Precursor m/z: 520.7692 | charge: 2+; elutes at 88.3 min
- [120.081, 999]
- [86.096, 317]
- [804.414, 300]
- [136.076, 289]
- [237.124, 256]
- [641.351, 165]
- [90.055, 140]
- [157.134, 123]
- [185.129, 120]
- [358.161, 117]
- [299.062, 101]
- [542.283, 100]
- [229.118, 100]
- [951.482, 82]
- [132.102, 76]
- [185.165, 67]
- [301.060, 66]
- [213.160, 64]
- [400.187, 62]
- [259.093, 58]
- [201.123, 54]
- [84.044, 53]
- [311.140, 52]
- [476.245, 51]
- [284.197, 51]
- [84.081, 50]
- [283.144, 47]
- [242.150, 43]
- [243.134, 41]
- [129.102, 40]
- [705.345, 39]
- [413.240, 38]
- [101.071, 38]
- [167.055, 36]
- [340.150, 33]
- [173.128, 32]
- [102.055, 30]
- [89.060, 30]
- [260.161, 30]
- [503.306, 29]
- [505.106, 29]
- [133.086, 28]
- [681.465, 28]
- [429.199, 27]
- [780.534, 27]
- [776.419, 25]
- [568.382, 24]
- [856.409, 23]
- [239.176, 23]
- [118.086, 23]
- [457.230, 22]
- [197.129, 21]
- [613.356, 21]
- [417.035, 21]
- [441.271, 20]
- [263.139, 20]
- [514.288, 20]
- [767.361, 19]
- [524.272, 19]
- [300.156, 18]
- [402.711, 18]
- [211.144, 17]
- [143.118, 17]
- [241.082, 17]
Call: ALVEEVYFA
Estimated confidence: 99%
Chemical formula: C50H73N9O15; Monoisotopic mass: 1039.5226 Da; Precursor error: +1.2 ppm; From protein: Mirror-image polydactyly gene 1 protein (MIPOL1, Q8TD10); Position in protein: 165-173; Neutral mass: 1039.524 Da; Stretches of unproven order: A1-L2
Fragment matches: immonium F at 120.081 | immonium L/I at 86.096 | b7 at 804.414 | immonium Y at 136.076 | y2 at 237.124 | b6 at 641.351 | y1 at 90.055 | a2 at 157.134 | b2 at 185.129 | VEE internal at 358.161 | b5 at 542.283 | VE internal at 229.118 | b8 at 951.482 | LV-CO internal at 185.165 | LV internal at 213.160 | y3 at 400.187 | EE internal at 259.093 | VE-CO internal at 201.123 | immonium E-H2O at 84.044 | YF internal at 311.140 | b3 at 284.197 | YF-CO internal at 283.144 | b4 at 413.240 | VEE-H2O internal at 340.150 | immonium E at 102.055 | a7 at 776.419 | y7 at 856.409 | VEEV internal at 457.230 | a6 at 613.356 | VY internal at 263.139 | a5 at 514.288 | b5-H2O at 524.272 | EE-H2O internal at 241.082

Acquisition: Taxon: Homo sapiens. The study characterises the HLA class I immunopeptidome of an Ewing sarcoma cell line expressing HLA-A*02:01 to find presented epitopes of the tumour-associated antigen LOXHD1. Cells were analysed before and after interferon gamma exposure, and the eluted peptides were fractionated into pools before LC-MS. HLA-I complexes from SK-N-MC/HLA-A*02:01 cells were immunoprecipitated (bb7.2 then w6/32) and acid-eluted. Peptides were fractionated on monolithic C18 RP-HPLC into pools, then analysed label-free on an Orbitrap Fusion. Recorded for this sample: run type: fraction series; strain: SK-N-MC expressing HLA-A*02:01; material: cells; health: Ewing sarcoma; treatment: interferon gamma; dose: 100 IU/mL; time: 24 h; extract: HLA class I peptides (bb7.2 immunoprecipitation); fraction: 6. Digestion protocol: none (no protease). Spectra were recorded on Orbitrap Fusion using HCD fragmentation.